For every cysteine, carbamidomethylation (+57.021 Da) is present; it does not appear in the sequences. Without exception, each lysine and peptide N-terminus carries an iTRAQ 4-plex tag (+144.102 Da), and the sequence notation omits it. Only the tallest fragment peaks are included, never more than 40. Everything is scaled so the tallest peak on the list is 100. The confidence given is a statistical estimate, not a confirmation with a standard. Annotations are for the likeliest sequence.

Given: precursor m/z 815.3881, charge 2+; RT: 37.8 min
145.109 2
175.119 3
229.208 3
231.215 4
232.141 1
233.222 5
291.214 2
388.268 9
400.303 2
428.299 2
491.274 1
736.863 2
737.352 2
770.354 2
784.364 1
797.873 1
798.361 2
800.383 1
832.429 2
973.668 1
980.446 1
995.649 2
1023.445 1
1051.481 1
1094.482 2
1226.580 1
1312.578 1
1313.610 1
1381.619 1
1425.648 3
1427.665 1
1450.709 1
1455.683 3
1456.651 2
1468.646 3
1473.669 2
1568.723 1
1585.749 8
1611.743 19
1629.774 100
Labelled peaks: 175.119 [y1 +R], 832.429 [y8], 232.141 [b1 +S], 798.361 [b6], 1455.683 [b13], 1023.445 [y10-NH3], 1094.482 [y11-NH3], 1381.619 [y13-NH3], 491.274 [a3], 770.354 [a6], 1427.665 [a13], 1629.774 [precursor], 145.109 [tag ion]
Candidate sequences:
  STWAGEGVQTASNR + a sodium ion in place of a proton (+21.982 Da) (site open), possible
Measured neutral mass: 1628.762 Da

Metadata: Sample from Neisseria gonorrhoeae. The sample: material: cells; medium: GC agar; time: 20 h growth; extract: whole-cell lysate, tryptic peptides; itraq channels: reference strain ATCC 49226 (114) and three cephalosporin-resistant clinical isolates (115, 116, 117). Cleaved with trypsin. The instrument was Q Exactive.